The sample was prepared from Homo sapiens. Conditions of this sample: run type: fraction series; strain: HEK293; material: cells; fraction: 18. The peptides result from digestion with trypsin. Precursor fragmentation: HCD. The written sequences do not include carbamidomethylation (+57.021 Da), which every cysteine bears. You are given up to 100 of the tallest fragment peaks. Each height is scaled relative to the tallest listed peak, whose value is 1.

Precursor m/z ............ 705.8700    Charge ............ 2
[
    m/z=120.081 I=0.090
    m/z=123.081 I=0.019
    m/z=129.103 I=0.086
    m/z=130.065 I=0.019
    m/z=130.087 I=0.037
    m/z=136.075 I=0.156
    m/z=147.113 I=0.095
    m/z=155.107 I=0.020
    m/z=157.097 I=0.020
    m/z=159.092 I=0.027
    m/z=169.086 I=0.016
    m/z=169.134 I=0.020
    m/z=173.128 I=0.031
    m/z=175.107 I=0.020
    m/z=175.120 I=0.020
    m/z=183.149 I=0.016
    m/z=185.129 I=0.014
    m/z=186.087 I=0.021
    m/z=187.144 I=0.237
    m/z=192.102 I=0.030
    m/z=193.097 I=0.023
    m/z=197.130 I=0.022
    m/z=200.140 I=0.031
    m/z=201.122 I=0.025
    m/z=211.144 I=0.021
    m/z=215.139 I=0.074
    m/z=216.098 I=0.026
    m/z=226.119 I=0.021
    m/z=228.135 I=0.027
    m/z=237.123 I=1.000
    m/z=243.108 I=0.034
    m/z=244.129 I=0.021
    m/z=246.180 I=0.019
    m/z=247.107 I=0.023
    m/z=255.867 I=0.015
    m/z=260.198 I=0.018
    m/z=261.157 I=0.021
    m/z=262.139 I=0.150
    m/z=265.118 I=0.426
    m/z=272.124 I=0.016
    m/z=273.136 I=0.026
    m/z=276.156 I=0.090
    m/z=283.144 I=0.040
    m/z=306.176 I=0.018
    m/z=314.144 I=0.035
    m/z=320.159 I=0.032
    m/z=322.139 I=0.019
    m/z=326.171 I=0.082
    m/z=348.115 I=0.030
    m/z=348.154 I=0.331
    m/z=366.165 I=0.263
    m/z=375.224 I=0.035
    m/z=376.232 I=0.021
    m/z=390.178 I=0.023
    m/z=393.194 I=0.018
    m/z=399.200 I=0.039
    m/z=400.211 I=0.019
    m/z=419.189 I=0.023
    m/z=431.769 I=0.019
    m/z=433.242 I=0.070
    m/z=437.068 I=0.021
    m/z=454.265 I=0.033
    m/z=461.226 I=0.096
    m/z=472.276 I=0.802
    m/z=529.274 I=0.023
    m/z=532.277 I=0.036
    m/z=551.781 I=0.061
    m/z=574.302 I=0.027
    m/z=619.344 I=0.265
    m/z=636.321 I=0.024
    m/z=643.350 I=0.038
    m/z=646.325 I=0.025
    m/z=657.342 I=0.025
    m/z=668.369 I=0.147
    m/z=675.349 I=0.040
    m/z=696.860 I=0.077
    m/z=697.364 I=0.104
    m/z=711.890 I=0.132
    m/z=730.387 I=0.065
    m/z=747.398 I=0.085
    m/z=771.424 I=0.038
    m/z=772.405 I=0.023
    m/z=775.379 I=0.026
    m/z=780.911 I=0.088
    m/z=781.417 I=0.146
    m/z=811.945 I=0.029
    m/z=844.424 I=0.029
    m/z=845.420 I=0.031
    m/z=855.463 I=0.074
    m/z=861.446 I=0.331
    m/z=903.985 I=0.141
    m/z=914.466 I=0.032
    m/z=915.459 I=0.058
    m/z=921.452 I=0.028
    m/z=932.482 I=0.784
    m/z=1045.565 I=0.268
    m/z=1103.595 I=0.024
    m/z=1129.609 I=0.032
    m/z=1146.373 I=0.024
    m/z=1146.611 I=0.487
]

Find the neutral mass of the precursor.
1409.725 Da, from (m/z − 1.00728) × 2.

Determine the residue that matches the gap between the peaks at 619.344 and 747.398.
A difference of 128.054 is observed; it matches glutamine (Q), residue mass 128.059.

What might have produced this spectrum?
TYTIANQFPLN[Deamidated]K
Assignment confidence: confident

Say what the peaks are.
120.08 (Imm-F), 129.10 (y1-H2O), 130.09 (y1-NH3), 136.08 (Imm-Y), 147.11 (y1), 183.15 (int PL-CO), 185.13 (int IA), 186.09 (int AN), 187.14 (int TI-CO), 197.13 (int TI-H2O), 211.14 (int PL), 215.14 (int TI), 237.12 (a2), 243.11 (int NQ), 244.13 (y2-H2O), 247.11 (b2-H2O), 262.14 (y2), 265.12 (b2), 314.14 (int ANQ), 326.17 (int PLN[Deamidated]), 348.15 (b3-H2O), 366.17 (b3), 375.22 (y3), 390.18 (int NQF), 454.27 (y4-H2O), 472.28 (y4), 532.28 (b5-H2O), 619.34 (y5), 646.33 (b6-H2O), 696.86 (p-H2O^2), 697.36 (p-H2O^2 M+1), 747.40 (y6), 844.42 (y7-NH3), 845.42 (y7-NH3 M+1), 861.45 (y7), 915.46 (y8-NH3), 921.45 (b8-H2O), 932.48 (y8), 1045.57 (y9), 1146.61 (y10)

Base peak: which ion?
m/z 237.123 corresponds to a2, i.e. the first 2 residues (TY), charge 1+, minus CO.

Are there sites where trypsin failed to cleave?
There are none.

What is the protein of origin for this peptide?
Phenylalanine--tRNA ligase beta subunit (FARSB, Q9NSD9), residues 384 to 395.